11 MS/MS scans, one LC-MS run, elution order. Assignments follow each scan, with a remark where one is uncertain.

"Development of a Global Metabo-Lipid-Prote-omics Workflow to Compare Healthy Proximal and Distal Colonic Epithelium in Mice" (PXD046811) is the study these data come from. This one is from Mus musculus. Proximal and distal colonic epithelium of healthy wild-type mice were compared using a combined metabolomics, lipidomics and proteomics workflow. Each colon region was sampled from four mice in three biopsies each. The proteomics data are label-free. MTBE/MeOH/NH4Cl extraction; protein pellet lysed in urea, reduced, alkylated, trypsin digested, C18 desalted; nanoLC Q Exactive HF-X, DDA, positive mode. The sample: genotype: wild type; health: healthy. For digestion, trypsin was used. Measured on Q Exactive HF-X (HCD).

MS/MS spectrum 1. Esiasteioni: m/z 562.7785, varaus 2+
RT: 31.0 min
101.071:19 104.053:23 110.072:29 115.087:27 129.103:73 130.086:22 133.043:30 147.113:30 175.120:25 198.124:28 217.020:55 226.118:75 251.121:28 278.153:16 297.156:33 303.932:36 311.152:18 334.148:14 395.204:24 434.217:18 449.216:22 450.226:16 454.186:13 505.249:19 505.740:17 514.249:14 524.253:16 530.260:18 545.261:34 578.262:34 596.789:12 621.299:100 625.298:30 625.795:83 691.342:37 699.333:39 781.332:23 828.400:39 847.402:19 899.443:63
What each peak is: 147.113 is y1 | 278.153 is y2 | 449.216 is y4 | 578.262 is y5 | 691.342 is y6 | 828.400 is y7 | 899.443 is y8 | 450.226 is y8²⁺ | 514.249 is y9²⁺ | 226.118 is b2 | 297.156 is b3 | 434.217 is b4 | 847.402 is b8 | 129.103 is y1-H2O | 130.086 is y1-NH3 | 505.249 is y9-H2O²⁺ | 505.740 is y9-NH3²⁺ | 198.124 is a2 | 101.071 is Q immonium | 104.053 is M immonium | 110.072 is H immonium
Proposed peptide: PQAHIEGNMK
Conf.: firm, 99%
Chemical formula: C47H77N15O15S
Calculated monoisotopic mass: 1123.5444 Da
Error: -1.8 ppm
Specificity: one end was not made by the enzyme
Stretches of unproven order: G7-N8

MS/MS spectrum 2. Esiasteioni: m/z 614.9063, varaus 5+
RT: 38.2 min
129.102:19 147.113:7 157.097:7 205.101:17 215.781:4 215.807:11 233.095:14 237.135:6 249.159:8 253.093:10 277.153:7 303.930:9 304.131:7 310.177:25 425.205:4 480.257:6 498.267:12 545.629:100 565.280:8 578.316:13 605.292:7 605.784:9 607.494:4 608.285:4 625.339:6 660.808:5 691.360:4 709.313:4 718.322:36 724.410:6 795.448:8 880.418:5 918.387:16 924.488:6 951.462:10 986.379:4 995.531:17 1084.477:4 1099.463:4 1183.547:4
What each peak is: 578.316 is y10²⁺ | 691.360 is y12²⁺ | 545.629 is y14³⁺ | 253.093 is b2 | 660.808 is b12²⁺ | 718.322 is b13²⁺ | 709.313 is b13-H2O²⁺ | 480.257 is int. PRPE
Proposed peptide: DHVFVRDEAGHGDPRPEPRPTQSVQSR at M+1
Conf.: tentative, 60%

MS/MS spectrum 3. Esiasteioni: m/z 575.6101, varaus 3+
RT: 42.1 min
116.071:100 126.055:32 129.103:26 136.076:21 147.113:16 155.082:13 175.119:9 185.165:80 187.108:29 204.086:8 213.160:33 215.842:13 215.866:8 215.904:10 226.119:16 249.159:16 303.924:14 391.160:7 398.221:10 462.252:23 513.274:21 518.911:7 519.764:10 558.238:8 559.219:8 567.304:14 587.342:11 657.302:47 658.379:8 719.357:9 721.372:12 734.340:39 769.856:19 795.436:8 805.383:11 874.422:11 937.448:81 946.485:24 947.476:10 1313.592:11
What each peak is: 116.071 is y1 | 187.108 is y2 | 1313.592 is b11 | 657.302 is b11²⁺ | 734.340 is b13²⁺ | 769.856 is b14²⁺ | 805.383 is b15²⁺ | 226.119 is int. PGA
Proposed peptide: RKPDQTLDEDDPGAAP
Conf.: fair, 80%

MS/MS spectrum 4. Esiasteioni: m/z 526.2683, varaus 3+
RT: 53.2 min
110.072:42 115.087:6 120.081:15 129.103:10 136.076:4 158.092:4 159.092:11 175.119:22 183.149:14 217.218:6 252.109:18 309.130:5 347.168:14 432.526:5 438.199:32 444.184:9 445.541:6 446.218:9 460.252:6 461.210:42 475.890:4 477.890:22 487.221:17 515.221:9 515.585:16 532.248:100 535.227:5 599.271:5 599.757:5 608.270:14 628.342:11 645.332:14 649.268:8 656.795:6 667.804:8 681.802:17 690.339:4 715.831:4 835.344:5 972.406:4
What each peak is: 175.119 is y1 | 460.252 is y4 | 628.342 is y6 | 158.092 is b3²⁺ | 446.218 is b4 | 690.339 is b6 | 120.081 is F immonium
Proposed peptide: RSAMPFTASPAPSTR
Conf.: fair, 80%

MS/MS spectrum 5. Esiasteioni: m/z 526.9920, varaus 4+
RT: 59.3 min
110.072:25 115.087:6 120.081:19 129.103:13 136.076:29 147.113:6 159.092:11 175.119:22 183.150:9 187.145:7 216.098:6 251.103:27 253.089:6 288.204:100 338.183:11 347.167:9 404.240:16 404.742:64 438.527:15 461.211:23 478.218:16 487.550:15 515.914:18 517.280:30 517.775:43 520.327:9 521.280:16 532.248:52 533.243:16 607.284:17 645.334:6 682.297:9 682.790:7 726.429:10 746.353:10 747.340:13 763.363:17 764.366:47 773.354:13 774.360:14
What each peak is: 175.119 is y1 | 347.167 is y3 | 461.211 is y4 | 532.248 is y5 | 645.334 is y6 | 682.297 is b11²⁺ | 487.550 is b12³⁺ | 110.072 is H immonium | 120.081 is F immonium | 159.092 is W immonium
Proposed peptide: HN[Deamidated]GPENWHKDFPIANGDR
Conf.: good, 85%
Chemical formula: C92H129N29O29
Calculated monoisotopic mass: 2103.9511 Da
Error: -5.8 ppm
Stretches of unproven order: H1-F11, G16-D17

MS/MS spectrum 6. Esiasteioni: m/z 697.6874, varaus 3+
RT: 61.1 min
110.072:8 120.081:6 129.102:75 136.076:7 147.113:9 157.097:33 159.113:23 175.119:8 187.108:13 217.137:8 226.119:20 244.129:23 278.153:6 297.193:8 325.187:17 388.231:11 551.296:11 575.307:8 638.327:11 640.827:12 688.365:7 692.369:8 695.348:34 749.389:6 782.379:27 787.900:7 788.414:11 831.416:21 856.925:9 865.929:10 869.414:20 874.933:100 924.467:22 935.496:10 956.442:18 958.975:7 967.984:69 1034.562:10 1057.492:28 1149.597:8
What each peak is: 175.119 is y1 | 388.231 is y4 | 551.296 is y5 | 638.327 is y6 | 695.348 is y7 | 782.379 is y8 | 869.414 is y9 | 956.442 is y10 | 1057.492 is y11 | 787.900 is y15²⁺ | 831.416 is y16²⁺ | 874.933 is y17²⁺ | 924.467 is y18²⁺ | 967.984 is y19²⁺ | 157.097 is b2 | 244.129 is b3 | 935.496 is b9 | 1034.562 is b10 | 958.975 is b20²⁺ | 865.929 is y17-H2O²⁺ | 226.119 is b3-H2O | 325.187 is b4-H2O | 129.102 is a2 | 159.113 is int. VS-CO | 187.108 is int. VS | 120.081 is F immonium | 136.076 is Y immonium
Proposed peptide: GVSVSSTR[Methyl]FVTSSSGSYGGVR
Conf.: good, 85%
Chemical formula: C88H143N27O32
Calculated monoisotopic mass: 2090.0392 Da
Error: +0.5 ppm
Stretches of unproven order: G1-V2, T7-F9, G18-V20

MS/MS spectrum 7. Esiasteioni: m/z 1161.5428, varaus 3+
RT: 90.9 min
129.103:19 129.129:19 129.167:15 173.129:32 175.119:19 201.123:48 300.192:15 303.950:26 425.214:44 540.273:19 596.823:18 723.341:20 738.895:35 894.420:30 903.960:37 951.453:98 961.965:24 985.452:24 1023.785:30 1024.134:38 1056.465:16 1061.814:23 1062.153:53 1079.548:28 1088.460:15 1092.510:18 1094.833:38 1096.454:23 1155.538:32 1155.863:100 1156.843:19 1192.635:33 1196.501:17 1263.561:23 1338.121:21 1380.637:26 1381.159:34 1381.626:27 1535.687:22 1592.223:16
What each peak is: 175.119 is y1 | 425.214 is y3 | 894.420 is y8 | 951.453 is y9 | 1079.548 is y10 | 540.273 is y10²⁺ | 1192.635 is y11 | 596.823 is y11²⁺ | 738.895 is y14²⁺ | 903.960 is y17²⁺ | 1092.510 is y20²⁺ | 1380.637 is y25²⁺ | 1592.223 is y29²⁺ | 1061.814 is y29³⁺ | 1094.833 is y30³⁺ | 201.123 is b2 | 300.192 is b3 | 723.341 is b7 | 1096.454 is b20²⁺ | 173.129 is a2 | 1155.538 is precursor-H2O³⁺ | 1155.863 is precursor-NH3³⁺ | 1062.153 is y29³⁺ iso1
Proposed peptide: SIVNN[Deamidated]GHSFNVEFDDSQDNAVLKGGPLSDSYR
Conf.: fair, 75%
Close rivals: SIVN[Deamidated]NGHSFNVEFDDSQDNAVLKGGPLSDSYR, speculative, 10%

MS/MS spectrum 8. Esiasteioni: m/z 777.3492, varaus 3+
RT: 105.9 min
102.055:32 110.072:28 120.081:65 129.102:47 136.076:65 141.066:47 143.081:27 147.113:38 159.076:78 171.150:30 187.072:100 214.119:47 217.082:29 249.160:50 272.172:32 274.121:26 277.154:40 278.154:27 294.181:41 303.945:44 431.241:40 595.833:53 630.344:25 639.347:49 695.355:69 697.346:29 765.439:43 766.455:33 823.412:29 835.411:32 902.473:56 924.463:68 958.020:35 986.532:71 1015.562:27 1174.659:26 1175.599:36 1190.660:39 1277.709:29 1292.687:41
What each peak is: 147.113 is y1 | 294.181 is y2 | 431.241 is y3 | 902.473 is y7 | 1015.562 is y8 | 1175.599 is y9 | 835.411 is y12²⁺ | 187.072 is b2 | 129.102 is y1-H2O | 277.154 is y2-NH3 | 159.076 is a2 | 102.055 is E immonium | 110.072 is H immonium | 120.081 is F immonium | 136.076 is Y immonium
Proposed peptide: GETDEEYLW[Dioxidation]C[Carbamidomethyl]IEQTLHFK
Conf.: tentative, 40%

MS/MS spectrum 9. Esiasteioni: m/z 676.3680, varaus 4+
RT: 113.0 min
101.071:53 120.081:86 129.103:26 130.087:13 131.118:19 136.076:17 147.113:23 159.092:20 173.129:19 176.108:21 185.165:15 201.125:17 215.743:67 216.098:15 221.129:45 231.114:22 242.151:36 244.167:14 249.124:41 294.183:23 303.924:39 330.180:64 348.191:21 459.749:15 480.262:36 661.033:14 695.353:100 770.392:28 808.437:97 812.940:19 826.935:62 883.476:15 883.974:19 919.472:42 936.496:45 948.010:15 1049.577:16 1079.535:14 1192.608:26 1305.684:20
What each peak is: 147.113 is y1 | 294.183 is y2 | 480.262 is y3 | 695.353 is y5 | 808.437 is y6 | 936.496 is y7 | 1049.577 is y8 | 249.124 is b2 | 348.191 is b3 | 770.392 is b13²⁺ | 826.935 is b14²⁺ | 883.476 is b15²⁺ | 129.103 is y1-H2O | 130.087 is y1-NH3 | 919.472 is y7-NH3 | 459.749 is y7-H2O²⁺ | 231.114 is b2-H2O | 330.180 is b3-H2O | 221.129 is a2 | 173.129 is int. TV-CO | 201.125 is int. TV | 216.098 is int. SQ | 242.151 is int. LQ | 101.071 is Q immonium | 120.081 is F immonium | 136.076 is Y immonium | 159.092 is W immonium | 883.974 is b15²⁺ iso1
Proposed peptide: FTVLNYKDKFEPGILQLSQWFK at M+1
Conf.: good, 90%
Chemical formula: C131H193N29O33
Calculated monoisotopic mass: 2700.4316 Da
Stretches of unproven order: F1-T2, L4-G13, S18-Q19

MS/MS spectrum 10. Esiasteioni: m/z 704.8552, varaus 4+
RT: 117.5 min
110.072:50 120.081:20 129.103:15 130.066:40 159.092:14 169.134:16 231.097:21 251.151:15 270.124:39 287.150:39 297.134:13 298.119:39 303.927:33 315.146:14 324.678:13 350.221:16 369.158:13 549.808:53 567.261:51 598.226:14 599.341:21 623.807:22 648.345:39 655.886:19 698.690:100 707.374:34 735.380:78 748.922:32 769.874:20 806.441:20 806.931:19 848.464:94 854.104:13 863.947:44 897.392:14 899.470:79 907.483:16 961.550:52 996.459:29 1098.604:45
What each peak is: 707.374 is y6 | 907.483 is y8 | 129.103 is y1-H2O | 231.097 is a2 | 110.072 is H immonium | 120.081 is F immonium
Proposed peptide: EEPVEN[Deamidated]GEDKFAHSILLSIFEGVQK
Conf.: tentative, 50%

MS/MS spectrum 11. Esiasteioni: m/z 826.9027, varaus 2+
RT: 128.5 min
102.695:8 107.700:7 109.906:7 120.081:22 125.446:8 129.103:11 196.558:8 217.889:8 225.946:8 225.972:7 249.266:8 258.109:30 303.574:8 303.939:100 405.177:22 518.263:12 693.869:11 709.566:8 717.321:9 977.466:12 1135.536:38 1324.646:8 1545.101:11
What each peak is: 717.321 is y5 | 977.466 is y7 | 1135.536 is y9 | 258.109 is b2 | 405.177 is b3 | 518.263 is b4 | 120.081 is F immonium
Proposed peptide: [Carbamyl]-DVFLGTFLYEYSR
Conf.: tentative, 40%